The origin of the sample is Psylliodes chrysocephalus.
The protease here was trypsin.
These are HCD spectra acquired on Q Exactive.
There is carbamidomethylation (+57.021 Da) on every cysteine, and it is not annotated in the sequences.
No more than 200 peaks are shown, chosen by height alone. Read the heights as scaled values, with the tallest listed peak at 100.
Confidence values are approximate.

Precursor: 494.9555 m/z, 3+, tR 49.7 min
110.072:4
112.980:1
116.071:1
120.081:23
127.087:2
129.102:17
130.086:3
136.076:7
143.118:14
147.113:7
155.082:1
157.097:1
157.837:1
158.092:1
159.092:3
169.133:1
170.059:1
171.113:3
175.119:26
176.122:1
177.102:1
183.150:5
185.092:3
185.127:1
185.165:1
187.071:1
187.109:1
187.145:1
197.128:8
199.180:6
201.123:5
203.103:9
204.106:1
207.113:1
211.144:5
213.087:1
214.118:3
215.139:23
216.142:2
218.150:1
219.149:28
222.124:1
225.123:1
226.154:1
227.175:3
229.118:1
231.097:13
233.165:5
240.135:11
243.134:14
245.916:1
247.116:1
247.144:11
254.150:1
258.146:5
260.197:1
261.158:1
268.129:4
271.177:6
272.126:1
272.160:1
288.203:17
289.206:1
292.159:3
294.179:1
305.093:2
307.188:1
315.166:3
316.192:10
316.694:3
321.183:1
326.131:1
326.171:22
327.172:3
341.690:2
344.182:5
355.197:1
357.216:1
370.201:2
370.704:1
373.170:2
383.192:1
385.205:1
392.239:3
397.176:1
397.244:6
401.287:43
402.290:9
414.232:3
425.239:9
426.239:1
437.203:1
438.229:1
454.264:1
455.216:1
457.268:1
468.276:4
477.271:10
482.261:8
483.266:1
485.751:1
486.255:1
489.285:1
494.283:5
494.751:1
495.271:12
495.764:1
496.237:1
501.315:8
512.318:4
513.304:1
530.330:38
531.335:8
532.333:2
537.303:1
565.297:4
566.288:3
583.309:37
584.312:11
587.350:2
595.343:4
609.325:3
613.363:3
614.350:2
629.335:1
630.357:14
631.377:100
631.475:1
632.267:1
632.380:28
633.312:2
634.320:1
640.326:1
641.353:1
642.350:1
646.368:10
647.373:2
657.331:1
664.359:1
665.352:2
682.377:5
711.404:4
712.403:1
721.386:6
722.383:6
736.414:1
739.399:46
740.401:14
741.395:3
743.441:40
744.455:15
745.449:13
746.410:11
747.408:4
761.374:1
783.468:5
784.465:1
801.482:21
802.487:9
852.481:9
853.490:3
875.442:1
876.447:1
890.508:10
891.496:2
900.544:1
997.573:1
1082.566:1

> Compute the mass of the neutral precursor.
1481.845 Da, i.e. (m/z − 1.00728) × 3.

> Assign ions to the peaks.
* 175.119 = y(1)
* 288.203 = y(2)
* 401.287 = y(3)
* 530.330 = y(4)
* 631.377 = y(5)
* 316.192 = y(5)++
* 744.455 = y(6)
* 801.482 = y(7)
* 900.544 = y(8)
* 613.363 = y(11)++
* 258.146 = b(2)
* 355.197 = b(3)
* 468.276 = b(4)
* 583.309 = b(5)
* 292.159 = b(5)++
* 682.377 = b(6)
* 341.690 = b(6)++
* 739.399 = b(7)
* 370.201 = b(7)++
* 852.481 = b(8)
* 477.271 = b(9)++
* 1082.566 = b(10)
* 158.092 = y(1)-NH3
* 271.177 = y(2)-NH3
* 512.318 = y(4)-H2O
* 513.304 = y(4)-NH3
* 614.350 = y(5)-NH3
* 307.188 = y(5)-H2O++
* 783.468 = y(7)-H2O
* 392.239 = y(7)-H2O++
* 997.573 = y(9)-H2O
* 240.135 = b(2)-H2O
* 565.297 = b(5)-H2O
* 664.359 = b(6)-H2O
* 665.352 = b(6)-NH3
* 721.386 = b(7)-H2O
* 711.404 = a(7)
* 489.285 = precursor-NH3+++
* 129.102 = int. VG-CO
* 143.118 = int. GI-CO
* 157.097 = int. VG
* 171.113 = int. GI
* 183.150 = int. PL-CO
* 187.145 = int. IT-CO
* 197.128 = int. IT-H2O
* 199.180 = int. II-CO
* 201.123 = int. LD-CO
* 203.103 = int. TE-CO
* 211.144 = int. PL
* 213.087 = int. TE-H2O
* 215.139 = int. IT
* 225.123 = int. EI-H2O
* 227.175 = int. II
* 229.118 = int. LD
* 231.097 = int. TE
* 243.134 = int. EI
* 254.150 = int. GIT-H2O
* 272.126 = int. DVG
* 272.160 = int. GIT
* 326.171 = int. PLD
* 344.182 = int. ITE
* 425.239 = int. PLDV
* 455.216 = int. EPLD
* 457.268 = int. ITEI
* 482.261 = int. PLDVG
* 595.343 = int. PLDVGI
* 176.122 = y(1) isotope
* 204.106 = int. TE-CO isotope
* 216.142 = int. IT isotope
* 289.206 = y(2) isotope
* 316.694 = y(5)++ isotope
* 327.172 = int. PLD isotope
* 370.704 = b(7)++ isotope
* 402.290 = y(3) isotope
* 426.239 = int. PLDV isotope
* 483.266 = int. PLDVG isotope
* 531.335 = y(4) isotope
* 532.333 = y(4) 2nd isotope
* 584.312 = b(5) isotope
* 632.380 = y(5) isotope
* 712.403 = a(7) isotope
* 722.383 = b(7)-H2O isotope
* 740.401 = b(7) isotope
* 784.465 = y(7)-H2O isotope
* 802.487 = y(7) isotope
* 853.490 = b(8) isotope

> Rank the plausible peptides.
KEPLDVGITEIIR
Estimated probability: 99%

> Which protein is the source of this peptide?
CLIP domain-containing serine protease (PSYICH_LOCUS7496, A0A9P0CQC8), residues 193 to 205.

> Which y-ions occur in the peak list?
y1, y2, y3, y4, y5, y6, y7, y8 and y11.

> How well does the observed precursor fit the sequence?
By calculation the m/z is 494.9557, which means an error of -0.5 ppm.

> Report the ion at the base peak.
m/z 631.377 is due to y(5), that is, the last 5 residues (TEIIR), charge 1+.